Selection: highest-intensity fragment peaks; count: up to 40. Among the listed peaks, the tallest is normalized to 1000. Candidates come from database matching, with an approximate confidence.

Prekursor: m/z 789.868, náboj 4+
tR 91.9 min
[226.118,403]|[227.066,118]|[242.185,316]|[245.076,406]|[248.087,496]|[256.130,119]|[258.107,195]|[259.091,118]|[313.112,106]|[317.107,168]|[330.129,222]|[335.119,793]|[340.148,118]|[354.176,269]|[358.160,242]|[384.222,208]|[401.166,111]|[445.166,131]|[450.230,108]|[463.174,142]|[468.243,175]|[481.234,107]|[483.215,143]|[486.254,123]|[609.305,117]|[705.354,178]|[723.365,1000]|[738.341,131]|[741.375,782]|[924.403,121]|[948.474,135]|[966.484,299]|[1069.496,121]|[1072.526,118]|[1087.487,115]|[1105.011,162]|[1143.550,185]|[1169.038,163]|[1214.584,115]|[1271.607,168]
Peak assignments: 248.087 = y3 +GGD, 335.119 = y4 +S, 463.174 = y5 +Q, 245.076 = b2 +ED, 358.160 = b3 +L, 486.254 = b4 +K, 741.375 = b7 +PSA, 966.484 = b9 +PQ, 317.107 = y4-H2O, 445.166 = y5-H2O, 227.066 = b2-H2O, 340.148 = b3-H2O, 468.243 = b4-H2O, 723.365 = b7-H2O, 948.474 = b9-H2O, 226.118 = int. PQ, 242.185 = int. LK, 256.130 = int. PSA, 258.107 = int. QE, 259.091 = int. EE, 330.129 = int. AEE, 354.176 = int. PQQ, 384.222 = int. KPSA, 401.166 = int. AEEA, 483.215 = int. PQQE
Proposed peptide: EDLKPSAPQQEGEAAKEKEEVAEEAQSGGD
ID confidence: 0.90
Also possible: none in contention
Elemental formula: C129H206N36O56
Monoisotopic mass: 3155.4378 Da
Share of listed intensity explained: 78%
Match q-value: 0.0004
Taxon: Macaca mulatta
Precursor neutral mass: 3155.443 Da

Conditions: The study covers Macaca mulatta and Rattus norvegicus. Digestion protease: trypsin. The peptides were measured on Q Exactive.